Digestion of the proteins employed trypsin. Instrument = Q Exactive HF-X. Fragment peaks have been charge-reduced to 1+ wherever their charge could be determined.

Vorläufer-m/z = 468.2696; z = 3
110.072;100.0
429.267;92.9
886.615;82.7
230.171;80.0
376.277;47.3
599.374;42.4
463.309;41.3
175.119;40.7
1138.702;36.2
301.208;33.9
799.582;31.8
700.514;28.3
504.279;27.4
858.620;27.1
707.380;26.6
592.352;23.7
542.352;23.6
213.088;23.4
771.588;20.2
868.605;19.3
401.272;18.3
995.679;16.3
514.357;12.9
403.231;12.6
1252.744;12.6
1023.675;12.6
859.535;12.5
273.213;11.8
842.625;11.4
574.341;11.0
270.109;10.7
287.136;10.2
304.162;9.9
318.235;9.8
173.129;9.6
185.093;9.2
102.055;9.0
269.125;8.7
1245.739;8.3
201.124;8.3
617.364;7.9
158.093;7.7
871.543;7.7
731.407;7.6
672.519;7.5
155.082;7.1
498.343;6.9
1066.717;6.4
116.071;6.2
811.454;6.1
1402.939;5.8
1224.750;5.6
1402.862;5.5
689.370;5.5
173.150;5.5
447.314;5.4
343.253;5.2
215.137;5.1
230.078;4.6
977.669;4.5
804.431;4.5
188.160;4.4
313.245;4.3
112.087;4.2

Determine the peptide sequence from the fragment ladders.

The precursor at m/z 468.2696 with charge 3+ has a neutral mass of 1401.787 Da.

Starting from water plus a proton (19.018), the y series reads from the C-terminus:
y1 376.277: +357.259 = K(+229.16)
y2 463.309: +87.032 = S
y3 592.352: +129.043 = E
y4 707.380: +115.028 = D
y5 804.431: +97.051 = P
Remaining mass between the last y ion and MH+: 598.36 = residues left unassigned

Series: b; read from: N-terminus; start: a proton (1.007):
b1 301.208: +300.201 = A with the terminal +229.16
b2 429.267: +128.059 = Q
b3 542.352: +113.085 = L/I
b4 599.374: +57.022 = G
b6 811.454: +212.080 = a mass that would fit D + P
Difference between MH+ less water and the last b ion: 573.33 = residues left unassigned

[+229.1629]-AQLGPDESK[+229.1629] matches; calculated mass 1401.787 Da. The mass differences alone cannot distinguish L from I.

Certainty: 99%
Fragment matches: {"102.055": "Imm-E", "230.171": "tag ion", "270.109": "internal GPD", "273.213": "a1", "301.208": "b1", "376.277": "y1", "401.272": "a2", "429.267": "b2", "463.309": "y2", "514.357": "a3", "542.352": "b3", "574.341": "y3-H2O", "592.352": "y3", "599.374": "b4", "689.370": "y4-H2O", "707.380": "y4", "804.431": "y5", "811.454": "b6"}